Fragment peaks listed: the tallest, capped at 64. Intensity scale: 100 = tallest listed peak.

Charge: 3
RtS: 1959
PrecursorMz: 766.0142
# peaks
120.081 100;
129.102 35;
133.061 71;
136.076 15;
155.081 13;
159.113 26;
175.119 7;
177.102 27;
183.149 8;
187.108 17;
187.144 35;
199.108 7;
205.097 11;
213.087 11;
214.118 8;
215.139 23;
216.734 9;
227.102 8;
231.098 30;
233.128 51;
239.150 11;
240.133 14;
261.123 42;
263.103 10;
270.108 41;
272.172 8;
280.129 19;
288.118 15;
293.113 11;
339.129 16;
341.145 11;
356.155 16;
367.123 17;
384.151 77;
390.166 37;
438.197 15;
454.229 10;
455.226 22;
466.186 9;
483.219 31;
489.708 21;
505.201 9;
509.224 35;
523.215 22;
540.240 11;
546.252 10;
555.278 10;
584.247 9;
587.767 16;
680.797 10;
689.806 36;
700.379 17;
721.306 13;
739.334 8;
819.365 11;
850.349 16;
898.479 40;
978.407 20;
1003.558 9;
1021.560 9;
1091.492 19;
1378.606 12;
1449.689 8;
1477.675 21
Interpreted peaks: 133.061 -> y1, 280.129 -> y2, 819.365 -> y8, 187.108 -> b2, 584.247 -> b5, 721.306 -> b6, 850.349 -> b7, 978.407 -> b8, 489.708 -> b8²⁺, 1091.492 -> b9, 546.252 -> b9²⁺, 1378.606 -> b12, 689.806 -> b12²⁺, 1477.675 -> b13, 739.334 -> b13²⁺, 263.103 -> y2-NH3, 587.767 -> b10-H2O²⁺, 680.797 -> b12-H2O²⁺, 159.113 -> a2, 270.108 -> internal PGD, 288.118 -> internal TEG, 384.151 -> internal PGDN, 483.219 -> internal PGDNV, 540.240 -> internal PGDNVG, 120.081 -> imm(F)
Candidate: SVEMHHEQLTEGVPGDNVGFN (confidence 99%)
Precursor error: -0.8 ppm
Intensity explained: 48%
Bond coverage: 10 of 20
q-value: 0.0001
Neutral mass: 2295.021 Da
Order taken from the database: S1-V2, E3-H5, T10-G12, P14-G19

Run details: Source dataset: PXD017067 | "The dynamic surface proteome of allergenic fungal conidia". Live conidia washed in ammonium bicarbonate, shaved with trypsin for 5 min, filtered and dried; secreted proteins purified by C4 SPE and digested. Nano-RSLC C18 reversed-phase, Q Exactive Plus/HF, positive mode, Top10 DDA with HCD. Conditions of this sample: organism: Alternaria alternata; material: resting conidia. Digestion protease: trypsin.